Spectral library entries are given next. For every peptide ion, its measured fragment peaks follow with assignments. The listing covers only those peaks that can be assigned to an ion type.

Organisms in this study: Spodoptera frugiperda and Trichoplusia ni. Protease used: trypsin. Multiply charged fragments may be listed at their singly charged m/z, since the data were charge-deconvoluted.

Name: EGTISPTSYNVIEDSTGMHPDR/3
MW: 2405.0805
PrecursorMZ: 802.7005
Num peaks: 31
136.076 14 imm. Y
169.061 22 b2-H2O
171.113 12 int. PT-CO
175.119 38 y1
187.071 18 b2
199.108 14 int. PT
201.123 14 int. IS
268.129 27 int. SPT-H2O
270.108 60 b3-H2O
278.114 12 int. YN
286.140 15 int. SPT
288.119 48 b3
383.193 13 b4-H2O
387.199 79 y3
470.225 21 b5-H2O
524.258 35 y4
563.245 20 int. PTSYN
662.314 22 int. PTSYNV
712.318 27 y6
813.365 15 y7
900.398 55 y8
1015.425 39 y9
1126.454 11 y10-H2O
1144.468 79 y10
1257.553 100 y11
1356.621 24 y12
1470.663 38 y13
1633.726 14 y14
1720.760 19 y15
1918.859 41 y17
2005.892 17 y18
Reliability: confident